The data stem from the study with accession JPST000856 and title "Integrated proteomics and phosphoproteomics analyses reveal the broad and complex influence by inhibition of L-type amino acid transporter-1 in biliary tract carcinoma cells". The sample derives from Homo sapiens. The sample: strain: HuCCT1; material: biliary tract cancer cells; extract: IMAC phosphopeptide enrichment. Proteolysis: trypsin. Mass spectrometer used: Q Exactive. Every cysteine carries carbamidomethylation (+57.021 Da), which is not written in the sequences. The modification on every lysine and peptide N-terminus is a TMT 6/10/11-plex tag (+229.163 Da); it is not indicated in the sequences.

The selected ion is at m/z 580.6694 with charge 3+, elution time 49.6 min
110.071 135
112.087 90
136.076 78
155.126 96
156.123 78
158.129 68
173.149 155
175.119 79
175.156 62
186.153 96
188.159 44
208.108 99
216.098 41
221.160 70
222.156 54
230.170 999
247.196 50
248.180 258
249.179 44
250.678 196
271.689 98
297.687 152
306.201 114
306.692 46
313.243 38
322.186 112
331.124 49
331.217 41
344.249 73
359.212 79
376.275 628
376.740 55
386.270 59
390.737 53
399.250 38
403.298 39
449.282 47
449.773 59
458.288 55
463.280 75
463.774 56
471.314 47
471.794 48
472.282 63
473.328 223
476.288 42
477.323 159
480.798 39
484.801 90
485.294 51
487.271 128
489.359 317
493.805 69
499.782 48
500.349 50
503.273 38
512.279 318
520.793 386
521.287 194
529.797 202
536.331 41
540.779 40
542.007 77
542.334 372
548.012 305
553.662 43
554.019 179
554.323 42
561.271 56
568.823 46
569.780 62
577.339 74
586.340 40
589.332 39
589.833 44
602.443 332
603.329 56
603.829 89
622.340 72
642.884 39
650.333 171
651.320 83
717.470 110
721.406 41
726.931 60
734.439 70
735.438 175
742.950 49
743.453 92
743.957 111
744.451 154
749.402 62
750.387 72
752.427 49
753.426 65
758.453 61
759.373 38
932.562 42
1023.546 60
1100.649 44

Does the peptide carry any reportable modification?
Yes, the peptide carries phosphorylation on S3.

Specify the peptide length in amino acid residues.
A total of 10 residues.

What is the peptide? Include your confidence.
* RRS[Phospho]VSQDLIK (prob. 0.90)
* RRSVS[Phospho]QDLIK (prob. 0.05)

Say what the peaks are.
{"230.170": "cleaved tag", "376.275": "y1", "520.793": "b7-H3PO4++", "602.443": "y3", "489.359": "y2", "548.012": "prec-H3PO4+++", "306.201": "b3-H3PO4++", "717.470": "y4", "271.689": "b2++", "112.087": "immonium R-NH3", "463.280": "b6-H3PO4++", "577.339": "b8-H3PO4++", "569.780": "b7++", "386.270": "b1", "561.271": "b7-NH3++", "331.124": "internal SQD", "1100.649": "y8-H3PO4", "932.562": "y6", "399.250": "b5-H3PO4++"}